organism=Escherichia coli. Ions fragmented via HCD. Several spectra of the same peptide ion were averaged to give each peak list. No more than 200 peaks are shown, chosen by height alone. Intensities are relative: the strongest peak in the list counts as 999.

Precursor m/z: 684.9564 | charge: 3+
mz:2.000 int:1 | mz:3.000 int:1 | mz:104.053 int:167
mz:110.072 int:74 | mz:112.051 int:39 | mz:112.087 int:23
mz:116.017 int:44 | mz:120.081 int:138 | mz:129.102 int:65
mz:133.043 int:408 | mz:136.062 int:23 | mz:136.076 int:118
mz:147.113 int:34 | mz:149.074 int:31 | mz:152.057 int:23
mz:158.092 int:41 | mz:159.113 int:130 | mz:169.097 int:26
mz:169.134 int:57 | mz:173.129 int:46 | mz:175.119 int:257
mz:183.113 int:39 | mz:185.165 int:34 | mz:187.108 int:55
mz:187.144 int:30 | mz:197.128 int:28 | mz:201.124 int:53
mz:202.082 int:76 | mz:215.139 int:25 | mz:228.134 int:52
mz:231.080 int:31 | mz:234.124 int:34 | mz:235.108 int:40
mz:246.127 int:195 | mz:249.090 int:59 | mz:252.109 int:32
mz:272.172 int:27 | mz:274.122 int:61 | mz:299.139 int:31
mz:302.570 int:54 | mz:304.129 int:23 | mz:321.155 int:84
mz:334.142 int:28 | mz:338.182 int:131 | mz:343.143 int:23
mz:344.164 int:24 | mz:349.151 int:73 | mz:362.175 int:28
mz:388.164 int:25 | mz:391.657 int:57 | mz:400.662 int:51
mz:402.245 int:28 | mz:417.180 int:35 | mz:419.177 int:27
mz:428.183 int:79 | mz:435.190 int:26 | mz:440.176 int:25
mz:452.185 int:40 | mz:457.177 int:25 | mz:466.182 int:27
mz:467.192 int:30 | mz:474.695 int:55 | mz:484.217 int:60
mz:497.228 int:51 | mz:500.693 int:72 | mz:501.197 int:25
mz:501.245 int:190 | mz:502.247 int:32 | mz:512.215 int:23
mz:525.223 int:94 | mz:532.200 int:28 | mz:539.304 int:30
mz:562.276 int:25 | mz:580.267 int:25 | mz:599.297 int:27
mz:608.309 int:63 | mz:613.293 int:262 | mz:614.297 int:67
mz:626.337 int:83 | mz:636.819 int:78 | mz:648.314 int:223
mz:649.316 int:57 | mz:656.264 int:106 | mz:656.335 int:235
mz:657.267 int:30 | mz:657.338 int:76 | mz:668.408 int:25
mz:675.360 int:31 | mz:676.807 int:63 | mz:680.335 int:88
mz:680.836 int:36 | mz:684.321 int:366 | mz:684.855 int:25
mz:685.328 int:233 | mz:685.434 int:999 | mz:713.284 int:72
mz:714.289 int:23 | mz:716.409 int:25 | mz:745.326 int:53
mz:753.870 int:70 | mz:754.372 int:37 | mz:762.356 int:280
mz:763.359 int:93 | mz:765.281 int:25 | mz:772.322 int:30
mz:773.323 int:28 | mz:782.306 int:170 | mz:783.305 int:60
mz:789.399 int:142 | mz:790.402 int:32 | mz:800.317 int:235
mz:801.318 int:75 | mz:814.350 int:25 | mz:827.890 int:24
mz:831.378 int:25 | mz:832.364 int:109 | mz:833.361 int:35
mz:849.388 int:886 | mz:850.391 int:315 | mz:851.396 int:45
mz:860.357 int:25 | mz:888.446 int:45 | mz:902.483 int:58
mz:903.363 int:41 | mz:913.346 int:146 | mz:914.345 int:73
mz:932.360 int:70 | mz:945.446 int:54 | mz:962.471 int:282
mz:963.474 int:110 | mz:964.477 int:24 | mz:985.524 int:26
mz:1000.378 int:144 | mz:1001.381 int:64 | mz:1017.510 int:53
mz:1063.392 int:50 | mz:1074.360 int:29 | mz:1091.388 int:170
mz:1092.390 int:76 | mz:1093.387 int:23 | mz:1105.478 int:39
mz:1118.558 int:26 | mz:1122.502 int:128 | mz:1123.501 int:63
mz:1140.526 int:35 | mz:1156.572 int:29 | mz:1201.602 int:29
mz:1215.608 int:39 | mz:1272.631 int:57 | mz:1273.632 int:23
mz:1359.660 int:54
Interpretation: C[Carbamidomethyl]LNHMGSMC[Carbamidomethyl]ISNFYYR - secure, 99%
Formula: C87H129N25O25S4
Monoisotopic mass: 2051.8474 Da
Bond coverage: 14 of 15
Ions assigned: 849.388 is y(6), 133.043 is a(1), 850.391 is y(6)+i, 962.471 is y(7), 762.356 is y(5), 175.119 is y(1), 800.317 is b(7), 648.314 is y(4), 246.127 is a(2), 501.245 is y(3), 782.306 is b(7)-H2O, 1091.388 is b(9), 104.053 is Imm-M, 913.346 is b(8)-H2O, 120.081 is Imm-F, 338.182 is y(2), 1122.502 is y(8), 136.076 is Imm-Y, 963.474 is y(7)+i, 832.364 is y(6)-NH3, 656.264 is b(5), 525.223 is b(4), 763.359 is y(5)+i, 321.155 is y(2)-NH3, 1092.390 is b(9)+i, 202.082 is int(SN), 801.318 is b(7)+i, 110.072 is Imm-H, 914.345 is b(8)-H2O+i, 349.151 is int(SNF), 713.284 is b(6), 1123.501 is y(8)+i, 274.122 is b(2), 783.305 is b(7)-H2O+i, 484.217 is y(3)-NH3, 391.657 is b(7)-H2O^2, 649.316 is y(4)+i, 945.446 is y(7)-NH3, 745.326 is y(5)-NH3, 201.124 is int(IS), 228.134 is int(LN), 400.662 is b(7)^2, 497.228 is a(4), 1063.392 is a(9), 173.129 is int(IS-CO), 851.396 is y(6)+2i, 158.092 is y(1)-NH3, 183.113 is int(IS-H2O), 1105.478 is y(8)-NH3, 833.361 is y(6)-NH3+i, 252.109 is int(NH), 502.247 is y(3)+i, 772.322 is a(7), 657.267 is b(5)+i, 1074.360 is b(9)-NH3, 773.323 is a(7)+i, 466.182 is b(8)^2, 440.176 is int(NHMG), 457.177 is b(8)-H2O^2, 388.164 is b(3), 831.378 is y(6)-H2O, 964.477 is y(7)+2i, 112.087 is Imm-R-NH3, 1093.387 is b(9)+2i, 714.289 is b(6)+i, 512.215 is int(SNFY)